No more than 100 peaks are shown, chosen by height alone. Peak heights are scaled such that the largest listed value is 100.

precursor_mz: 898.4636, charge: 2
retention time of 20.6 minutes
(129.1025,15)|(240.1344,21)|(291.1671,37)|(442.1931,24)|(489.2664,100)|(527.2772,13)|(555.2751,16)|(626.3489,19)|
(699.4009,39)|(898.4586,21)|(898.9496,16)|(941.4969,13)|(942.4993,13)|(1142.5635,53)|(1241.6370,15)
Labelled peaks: y3 291.1671, y5 489.2664, y7 699.4009, y10 941.4969, y12 1142.5635, y13 1241.6370, b2 240.1344, b4 442.1931, b5 555.2751, y1-18 129.1025, a5 527.2772, precursor^2 898.4586, y10 13C 942.4993
Plausible peptides:
* (pyro)-QKSDIVSNGGQPLPTSGK [highly likely]
Mods: cyclisation to pyroglutamate on the N-terminus
Calculated mass: 1794.9112 Da
Error: +0.8 ppm
Matched intensity: 92%

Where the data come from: Protease used: trypsin. The peptide ions were fragmented by HCD; the mass spectrometer was Q Exactive.